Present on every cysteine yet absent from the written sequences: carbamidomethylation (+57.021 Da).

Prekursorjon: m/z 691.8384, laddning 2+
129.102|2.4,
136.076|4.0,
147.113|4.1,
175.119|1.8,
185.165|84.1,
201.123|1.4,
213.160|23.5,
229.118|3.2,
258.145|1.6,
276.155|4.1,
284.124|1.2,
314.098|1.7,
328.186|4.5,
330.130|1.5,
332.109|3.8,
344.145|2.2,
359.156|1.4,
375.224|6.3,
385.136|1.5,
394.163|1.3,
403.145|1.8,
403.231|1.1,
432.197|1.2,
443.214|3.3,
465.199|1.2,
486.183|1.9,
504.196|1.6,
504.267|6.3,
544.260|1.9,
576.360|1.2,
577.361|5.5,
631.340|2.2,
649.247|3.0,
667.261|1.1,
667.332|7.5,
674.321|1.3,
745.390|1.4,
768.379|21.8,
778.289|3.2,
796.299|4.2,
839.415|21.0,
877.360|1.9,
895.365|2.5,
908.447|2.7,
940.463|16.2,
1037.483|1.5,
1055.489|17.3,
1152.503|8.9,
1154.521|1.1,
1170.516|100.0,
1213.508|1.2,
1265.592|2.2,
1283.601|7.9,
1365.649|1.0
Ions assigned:
1170.516 y10
185.165 a2
213.160 b2
768.379 y6
839.415 y7
1055.489 y9
940.463 y8
1152.503 y10-H2O
1283.601 y11
667.332 y5
375.224 y3
504.267 y4
328.186 b3
276.155 y2
147.113 y1
136.076 immonium Y
332.109 internal-DDT
443.214 b4
229.118 internal-ID
129.102 y1-H2O
344.145 internal-IDD
1265.592 y11-H2O
544.260 b5
403.145 internal-DDTA
314.098 internal-DDT-H2O
258.145 y2-H2O
1037.483 y9-H2O
201.123 internal-ID-CO
394.163 internal-TYE
465.199 internal-ATYE
Peptide matches:
1) VIDDTATYEVEK (almost certain, 99%)
Modified residues: none
Elemental formula: C60H95N13O24
Calculated monoisotopic mass: 1381.6613 Da
Intensity explained: 89%
Cleavages seen: 11 of 11
Order not fixed by the main ion series: none

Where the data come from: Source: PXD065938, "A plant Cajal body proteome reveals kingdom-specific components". Taxon: Nicotiana benthamiana. Sample details: material: leaf nuclear fractions and isolated Cajal bodies; extract: fluorescence-activated sorted nuclei and particles, crosslink reversed; method: label-free, Orbitrap Exploris 480, top20 HCD; pooled peak list. The proteins were cleaved with trypsin. Fragment peaks have been charge-reduced to 1+ wherever their charge could be determined.